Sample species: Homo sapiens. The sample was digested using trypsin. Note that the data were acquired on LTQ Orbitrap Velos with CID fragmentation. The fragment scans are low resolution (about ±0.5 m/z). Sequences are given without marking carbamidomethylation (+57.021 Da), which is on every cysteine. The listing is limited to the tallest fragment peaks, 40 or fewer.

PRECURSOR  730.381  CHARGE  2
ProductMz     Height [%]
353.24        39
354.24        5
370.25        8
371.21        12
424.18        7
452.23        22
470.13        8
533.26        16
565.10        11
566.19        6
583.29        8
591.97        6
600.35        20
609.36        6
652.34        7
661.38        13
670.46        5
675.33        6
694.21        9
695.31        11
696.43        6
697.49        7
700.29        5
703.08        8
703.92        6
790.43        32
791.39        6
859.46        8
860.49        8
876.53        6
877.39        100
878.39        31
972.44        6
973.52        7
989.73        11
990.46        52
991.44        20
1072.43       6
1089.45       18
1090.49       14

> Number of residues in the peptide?
A total of 12 residues.

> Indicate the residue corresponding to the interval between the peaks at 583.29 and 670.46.
The observed gap, 87.17, agrees with the residue mass of serine (S), 87.03.

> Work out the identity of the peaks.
[(370.25, "y3"), (533.26, "y4"), (661.38, "y5"), (790.43, "y6"), (877.39, "y7"), (990.46, "y8"), (1089.45, "y9"), (609.36, "y10 2+"), (371.21, "b3"), (470.13, "b4"), (583.29, "b5"), (670.46, "b6"), (859.46, "y7-H2O"), (972.44, "y8-H2O"), (973.52, "y8-NH3"), (600.35, "y10-H2O 2+"), (353.24, "b3-H2O"), (452.23, "b4-H2O"), (652.34, "b6-H2O"), (791.39, "y6 isotope"), (878.39, "y7 isotope"), (991.44, "y8 isotope")]

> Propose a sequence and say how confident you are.
ELQVLSEQYSQK(+8.01), probability 99%

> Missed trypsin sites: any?
No, none.

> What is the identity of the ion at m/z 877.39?
The identity of the m/z 877.39 peak is y7: the last 7 residues (SEQYSQK), charge 1+.

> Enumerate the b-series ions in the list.
b3, b4, b5 and b6.

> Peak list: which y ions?
y3, y4, y5, y6, y7, y8, y9 and y10.